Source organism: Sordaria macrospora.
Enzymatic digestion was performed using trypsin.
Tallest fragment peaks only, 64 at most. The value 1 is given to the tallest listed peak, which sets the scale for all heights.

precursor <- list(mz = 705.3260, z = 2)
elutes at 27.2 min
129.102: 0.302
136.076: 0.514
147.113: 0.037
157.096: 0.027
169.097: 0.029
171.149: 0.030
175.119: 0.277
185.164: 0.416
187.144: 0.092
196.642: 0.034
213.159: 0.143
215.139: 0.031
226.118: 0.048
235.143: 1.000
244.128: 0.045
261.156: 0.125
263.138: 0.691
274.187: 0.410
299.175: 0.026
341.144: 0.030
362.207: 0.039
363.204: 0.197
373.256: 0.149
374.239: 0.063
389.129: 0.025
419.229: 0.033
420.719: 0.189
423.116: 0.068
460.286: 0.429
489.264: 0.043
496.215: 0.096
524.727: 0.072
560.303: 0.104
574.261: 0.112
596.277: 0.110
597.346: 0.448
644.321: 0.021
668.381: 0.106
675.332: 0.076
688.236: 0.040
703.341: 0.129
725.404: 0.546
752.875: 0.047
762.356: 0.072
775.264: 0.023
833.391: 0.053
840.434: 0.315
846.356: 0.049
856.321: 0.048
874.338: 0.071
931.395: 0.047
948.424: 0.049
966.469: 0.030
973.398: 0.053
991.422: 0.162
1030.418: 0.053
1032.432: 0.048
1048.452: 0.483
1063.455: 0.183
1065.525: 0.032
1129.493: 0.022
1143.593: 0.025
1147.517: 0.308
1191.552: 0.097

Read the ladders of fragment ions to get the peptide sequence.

For precursor m/z 705.3260 and charge 2+: neutral mass 1408.637 Da.

Start at 19.018 (water plus a proton) and follow the y series from the C-terminus:
y1 175.119: +156.101 = R
y2 274.187: +99.068 = V
y3 373.256: +99.069 = V
y4 460.286: +87.030 = S
y5 597.346: +137.060 = H
y6 668.381: +71.035 = A
y7 725.404: +57.023 = G
y8 840.434: +115.030 = D
y9 991.422: +150.988 = C(+47.98)
y10 1048.452: +57.030 = G
y11 1147.517: +99.065 = V
The gap from the last y ion to the whole peptide (MH+) is 262.13, which corresponds to a mass that would fit V + Y

b ladder from the N-terminus, baseline proton = 1.007:
b2 263.138: +262.131 = a mass that would fit V + Y
b3 362.207: +99.069 = V
b4 419.229: +57.022 = G

That gives (262.131 Da)VGC[Trioxidation]DGAHSVVR; these steps do not settle the rest.

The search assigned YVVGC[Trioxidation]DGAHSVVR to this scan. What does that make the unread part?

262.131 = YV (calculated 262.132)
The peptide's calculated mass is 1408.641 Da.

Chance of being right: 0.90
Peak annotations: 129.102 [internal-VG-CO] | 136.076 [imm Y] | 157.096 [internal-VG] | 175.119 [y1] | 235.143 [a2] | 263.138 [b2] | 274.187 [y2] | 362.207 [b3] | 363.204 [y7²⁺] | 373.256 [y3] | 419.229 [b4] | 420.719 [y8²⁺] | 423.116 [internal-VGC[Trioxidation]D] | 460.286 [y4] | 496.215 [y9²⁺] | 524.727 [y10²⁺] | 574.261 [y11²⁺] | 597.346 [y5] | 668.381 [y6] | 725.404 [y7] | 840.434 [y8] | 991.422 [y9] | 1048.452 [y10] | 1129.493 [y11-H2O] | 1147.517 [y11]